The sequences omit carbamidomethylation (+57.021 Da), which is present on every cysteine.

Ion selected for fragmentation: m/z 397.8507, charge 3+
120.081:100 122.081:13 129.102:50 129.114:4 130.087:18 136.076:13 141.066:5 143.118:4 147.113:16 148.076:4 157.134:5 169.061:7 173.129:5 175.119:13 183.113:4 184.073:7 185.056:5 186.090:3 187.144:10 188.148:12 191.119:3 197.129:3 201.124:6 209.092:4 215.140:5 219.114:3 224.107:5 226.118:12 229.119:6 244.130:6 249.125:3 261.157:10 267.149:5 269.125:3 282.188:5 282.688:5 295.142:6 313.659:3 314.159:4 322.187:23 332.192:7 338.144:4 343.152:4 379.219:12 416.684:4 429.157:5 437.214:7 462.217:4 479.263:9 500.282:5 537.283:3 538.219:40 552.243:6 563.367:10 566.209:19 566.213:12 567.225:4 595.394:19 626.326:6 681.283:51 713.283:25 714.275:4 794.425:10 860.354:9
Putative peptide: QGT[Dehydrated]CHFFANK, 0.90
Modifications: dehydration on T3
Molecular formula: C53H74N16O14S
Mass error: +1.0 ppm
Bonds covered: 8 of 9
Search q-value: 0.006
Organism: Homo sapiens
Measured neutral mass: 1190.530 Da
Stretches of unproven order: Q1-G2
Annotation: F immonium (120.081) | y1-H2O (129.102) | y1-NH3 (130.087) | y1 (147.113) | b2-NH3 (169.061) | b2 (186.090) | y2-NH3 (244.130) | y2 (261.157) | b3 (269.125) | y3 (332.192) | b4 (429.157) | y7++ (462.217) | y4 (479.263) | a5 (538.219) | b5 (566.213) | y5 (626.326) | b6 (713.283) | b7 (860.354)

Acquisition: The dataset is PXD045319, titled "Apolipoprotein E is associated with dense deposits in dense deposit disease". The biological material was derived from Homo sapiens. Sample details: material: laser-microdissected glomeruli (FFPE kidney biopsy). Protease: trypsin.